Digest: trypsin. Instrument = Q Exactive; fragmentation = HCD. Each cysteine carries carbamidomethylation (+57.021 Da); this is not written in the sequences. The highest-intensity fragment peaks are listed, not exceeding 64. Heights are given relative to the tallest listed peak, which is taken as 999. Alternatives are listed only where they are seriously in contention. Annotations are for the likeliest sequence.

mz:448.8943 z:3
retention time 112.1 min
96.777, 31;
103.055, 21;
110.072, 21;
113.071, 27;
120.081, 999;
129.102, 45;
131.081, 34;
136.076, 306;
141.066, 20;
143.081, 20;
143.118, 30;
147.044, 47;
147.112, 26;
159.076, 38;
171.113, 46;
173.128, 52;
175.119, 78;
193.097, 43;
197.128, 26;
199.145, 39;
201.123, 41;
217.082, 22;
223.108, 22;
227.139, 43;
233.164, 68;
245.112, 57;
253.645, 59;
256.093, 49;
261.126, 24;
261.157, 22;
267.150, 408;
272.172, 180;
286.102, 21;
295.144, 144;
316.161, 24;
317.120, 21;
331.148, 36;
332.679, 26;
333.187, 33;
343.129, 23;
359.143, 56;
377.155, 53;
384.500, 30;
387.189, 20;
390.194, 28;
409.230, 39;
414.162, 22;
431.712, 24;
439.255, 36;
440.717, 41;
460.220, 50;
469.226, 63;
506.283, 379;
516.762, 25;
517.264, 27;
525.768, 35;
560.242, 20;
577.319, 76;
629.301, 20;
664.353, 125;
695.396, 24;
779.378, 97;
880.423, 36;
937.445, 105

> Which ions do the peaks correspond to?
| m/z | ion |
|---|---|
| 175.12 | y1 |
| 272.17 | y2 |
| 409.23 | y3 |
| 506.28 | y4 |
| 253.65 | y4 2+ |
| 577.32 | y5 |
| 664.35 | y6 |
| 332.68 | y6 2+ |
| 779.38 | y7 |
| 390.19 | y7 2+ |
| 880.42 | y8 |
| 440.72 | y8 2+ |
| 937.45 | y9 |
| 469.23 | y9 2+ |
| 525.77 | y10 2+ |
| 295.14 | b2 |
| 431.71 | y8-H2O 2+ |
| 460.22 | y9-H2O 2+ |
| 516.76 | y10-H2O 2+ |
| 267.15 | a2 |
| 131.08 | internal-GT-CO |
| 141.07 | internal-GT-H2O |
| 143.12 | internal-LG-CO |
| 159.08 | internal-GT |
| 171.11 | internal-LG |
| 217.08 | internal-TD |
| 233.16 | internal-FL-CO |
| 261.16 | internal-FL |
| 387.19 | internal-LGTD |
| 110.07 | H immonium |
| 120.08 | F immonium |
| 517.26 | y10-H2O 2+ isotope |

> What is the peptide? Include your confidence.
FFLGTDSAPHPR, 0.99

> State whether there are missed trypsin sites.
No missed cleavages.

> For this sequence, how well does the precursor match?
Since the calculated m/z is 448.8947, the error works out to -0.9 ppm.

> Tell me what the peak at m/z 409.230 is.
The annotation at m/z 409.230 is y3, which stands for the last 3 residues (HPR), charge 1+.